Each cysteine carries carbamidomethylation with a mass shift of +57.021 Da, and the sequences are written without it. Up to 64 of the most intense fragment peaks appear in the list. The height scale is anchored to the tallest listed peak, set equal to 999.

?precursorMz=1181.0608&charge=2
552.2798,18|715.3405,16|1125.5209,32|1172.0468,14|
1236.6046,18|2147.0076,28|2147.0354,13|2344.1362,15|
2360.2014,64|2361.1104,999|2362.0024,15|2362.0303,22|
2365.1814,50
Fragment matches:
552.2798	b5
715.3405	b6
1125.5209	y10
1172.0468	prec-H2O^2+
1236.6046	b11
2147.0076	y19
2361.1104	prec
Top hit: VDTHVYSGYTIPSNYDSMIAK
Assignment confidence: 60%
Next best: something else - 40%

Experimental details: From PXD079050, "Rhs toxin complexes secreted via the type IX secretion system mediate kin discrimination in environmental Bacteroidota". Sample species: Chryseobacterium nematophagum. Experimental condition: material: culture supernatant (secreted proteins); time: overnight culture; extract: TCA precipitation. Enzyme used for proteolysis: trypsin. The instrument used was timsTOF HT.